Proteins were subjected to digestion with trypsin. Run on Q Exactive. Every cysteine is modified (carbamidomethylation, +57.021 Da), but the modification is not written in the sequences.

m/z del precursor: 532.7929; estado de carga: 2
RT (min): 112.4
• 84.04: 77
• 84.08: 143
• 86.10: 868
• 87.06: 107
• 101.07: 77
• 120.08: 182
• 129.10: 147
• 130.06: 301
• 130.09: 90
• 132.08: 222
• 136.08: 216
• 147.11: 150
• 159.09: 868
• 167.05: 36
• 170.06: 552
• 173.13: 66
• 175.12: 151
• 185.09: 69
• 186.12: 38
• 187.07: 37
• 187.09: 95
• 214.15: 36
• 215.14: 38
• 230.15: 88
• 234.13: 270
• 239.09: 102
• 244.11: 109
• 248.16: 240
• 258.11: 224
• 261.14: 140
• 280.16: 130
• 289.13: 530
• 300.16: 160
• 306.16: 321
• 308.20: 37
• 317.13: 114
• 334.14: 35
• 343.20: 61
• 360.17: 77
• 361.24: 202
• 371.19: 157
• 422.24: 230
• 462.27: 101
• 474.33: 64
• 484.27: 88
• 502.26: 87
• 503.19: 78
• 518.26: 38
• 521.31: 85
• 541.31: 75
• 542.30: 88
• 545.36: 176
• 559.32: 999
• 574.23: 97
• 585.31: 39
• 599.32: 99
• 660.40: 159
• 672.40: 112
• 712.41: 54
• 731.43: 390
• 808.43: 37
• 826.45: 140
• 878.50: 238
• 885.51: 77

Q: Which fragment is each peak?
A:
ion	m/z
imm. K-NH3	84.08
imm. L/I	86.10
imm. F	120.08
y1-H2O	129.10
y1-NH3	130.09
y1	147.11
imm. W	159.09
y2-H2O	230.15
y2	248.16
int(ADA)	258.11
int(DAL)	300.16
a2	306.16
y3	361.24
int(ADAL)	371.19
y4	474.33
y5	545.36
y6	660.40
y7	731.43
y8	878.50

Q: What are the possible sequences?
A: WFADALLTK
Confidence: firm, 99%

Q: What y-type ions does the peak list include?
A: y1, y2, y3, y4, y5, y6, y7 and y8.